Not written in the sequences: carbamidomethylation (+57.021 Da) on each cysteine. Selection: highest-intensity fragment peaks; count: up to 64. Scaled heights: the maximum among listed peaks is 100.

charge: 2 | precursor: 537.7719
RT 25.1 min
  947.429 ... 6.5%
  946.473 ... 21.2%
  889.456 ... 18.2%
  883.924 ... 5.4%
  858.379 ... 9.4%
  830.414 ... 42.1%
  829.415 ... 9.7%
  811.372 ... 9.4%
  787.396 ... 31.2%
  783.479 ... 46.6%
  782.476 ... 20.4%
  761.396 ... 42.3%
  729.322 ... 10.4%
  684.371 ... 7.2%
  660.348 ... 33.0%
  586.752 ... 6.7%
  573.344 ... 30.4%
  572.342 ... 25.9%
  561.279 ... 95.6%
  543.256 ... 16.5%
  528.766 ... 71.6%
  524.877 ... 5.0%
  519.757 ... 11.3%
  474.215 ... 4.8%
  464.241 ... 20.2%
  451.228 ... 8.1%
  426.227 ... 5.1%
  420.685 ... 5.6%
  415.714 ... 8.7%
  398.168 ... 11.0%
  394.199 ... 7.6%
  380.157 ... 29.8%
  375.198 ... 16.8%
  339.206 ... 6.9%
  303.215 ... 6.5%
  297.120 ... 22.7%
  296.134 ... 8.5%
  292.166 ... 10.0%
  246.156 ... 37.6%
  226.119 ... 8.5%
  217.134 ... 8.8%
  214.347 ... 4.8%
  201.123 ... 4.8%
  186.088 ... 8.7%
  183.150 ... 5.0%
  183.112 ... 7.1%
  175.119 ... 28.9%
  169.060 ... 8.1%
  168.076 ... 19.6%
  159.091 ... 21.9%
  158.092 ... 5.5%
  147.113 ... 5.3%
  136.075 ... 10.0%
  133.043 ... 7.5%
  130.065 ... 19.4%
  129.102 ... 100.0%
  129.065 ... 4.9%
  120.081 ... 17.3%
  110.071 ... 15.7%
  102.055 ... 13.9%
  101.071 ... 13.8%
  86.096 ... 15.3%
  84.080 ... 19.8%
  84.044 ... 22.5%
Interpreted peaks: {"imm E-H2O": 84.044, "a1": 101.071, "imm E": 102.055, "a2": 158.092, "imm W": 159.091, "b2-H2O": 168.076, "b2-NH3": 169.060, "y1": 175.119, "int TV-H2O": 183.112, "b2": 186.088, "int TV": 201.123, "y2": 246.156, "b3-H2O": 296.134, "b3-NH3": 297.120, "y3": 375.198, "b4-NH3": 398.168, "p-H2O^2+": 528.766, "y4": 561.279, "y5": 660.348, "y6": 761.396, "b7-H2O": 811.372, "y7": 889.456, "y8": 946.473}
Suggested sequence: QGQTVWEAR
Certainty: secure, 99%
Modified residues: none
Elemental formula: C46H71N15O15
Calculated monoisotopic mass: 1073.5254 Da
Mass error: +3.6 ppm
Share of listed intensity explained: 46%
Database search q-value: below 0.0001
Measured neutral mass: 1073.529 Da
Residues the ladder does not order: none
Probably co-isolated: QREEWEVENCPEEEKR, 4+, precursor 537.49. Ions: y2 303.215, b4 543.256, y6 787.396, b6 858.379, y7 947.429

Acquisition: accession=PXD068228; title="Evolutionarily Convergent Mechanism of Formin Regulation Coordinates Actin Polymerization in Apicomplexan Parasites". Taxonomy: Toxoplasma gondii ME49. Experimental condition: strain: ME49; extract: in-gel tryptic digest. Protease used: trypsin. Mass spectrometer: Orbitrap Eclipse.